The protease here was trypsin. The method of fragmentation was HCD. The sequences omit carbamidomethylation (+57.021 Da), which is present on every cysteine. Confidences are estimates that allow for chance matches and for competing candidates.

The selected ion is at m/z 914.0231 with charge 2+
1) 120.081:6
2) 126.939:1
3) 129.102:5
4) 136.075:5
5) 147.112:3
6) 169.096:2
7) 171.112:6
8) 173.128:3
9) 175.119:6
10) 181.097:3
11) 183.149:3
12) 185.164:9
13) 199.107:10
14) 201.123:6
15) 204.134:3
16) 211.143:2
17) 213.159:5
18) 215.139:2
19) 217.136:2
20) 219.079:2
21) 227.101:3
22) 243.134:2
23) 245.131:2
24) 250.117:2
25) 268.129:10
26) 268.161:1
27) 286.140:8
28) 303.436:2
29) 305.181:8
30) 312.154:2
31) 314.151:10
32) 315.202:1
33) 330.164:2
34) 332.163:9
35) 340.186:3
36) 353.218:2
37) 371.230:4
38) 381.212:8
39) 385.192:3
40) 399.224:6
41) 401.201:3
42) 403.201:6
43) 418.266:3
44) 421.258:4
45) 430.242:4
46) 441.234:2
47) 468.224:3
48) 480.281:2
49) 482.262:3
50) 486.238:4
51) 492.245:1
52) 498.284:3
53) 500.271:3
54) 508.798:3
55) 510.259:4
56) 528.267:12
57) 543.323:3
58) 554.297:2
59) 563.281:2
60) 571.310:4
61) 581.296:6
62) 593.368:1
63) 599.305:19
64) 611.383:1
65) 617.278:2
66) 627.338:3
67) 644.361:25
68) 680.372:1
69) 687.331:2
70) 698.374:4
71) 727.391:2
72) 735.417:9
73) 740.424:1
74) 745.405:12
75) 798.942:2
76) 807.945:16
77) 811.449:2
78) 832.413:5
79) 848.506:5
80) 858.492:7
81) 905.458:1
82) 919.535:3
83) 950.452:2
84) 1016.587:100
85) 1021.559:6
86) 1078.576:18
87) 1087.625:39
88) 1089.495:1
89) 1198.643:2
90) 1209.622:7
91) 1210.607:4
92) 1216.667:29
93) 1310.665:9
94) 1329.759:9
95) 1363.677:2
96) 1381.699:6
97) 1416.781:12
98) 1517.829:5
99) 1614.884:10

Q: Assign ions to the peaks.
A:
y1 +R	175.119
y3 +FV	421.258
y6 +SQV	735.417
y7 +L	848.506
y8 +A	919.535
y9 +P	1016.587
y9^2	508.798
y10 +A	1087.625
y11 +E	1216.667
y12 +L	1329.759
y13 +S	1416.781
y14 +T	1517.829
y15 +P	1614.884
y15^2	807.945
b2 +VI	213.159
b7	740.424
b8 +A	811.449
y15-H2O^2	798.942
b5-H2O	480.281
b6-H2O	593.368
a2	185.164
int(AP)	169.096
int(PT-CO)	171.112
int(SL-CO)	173.128
int(PT-H2O)	181.097
int(IP-CO)	183.149
int(PT)	199.107
int(SL)	201.123
int(IP)	211.143
int(LE-CO)	215.139
int(LE)	243.134
int(PTS-H2O)	268.129
int(PTS)	286.140
int(SLE-H2O)	312.154
int(SLE)	330.164
int(APAL)	353.218
int(IPTS)	399.224
int(SLEA)	401.201
int(PTSLE)	528.267
int(PTSLEA)	599.305
immonium F	120.081

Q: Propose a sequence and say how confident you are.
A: VIPTSLEAPALSQVFVR (99%)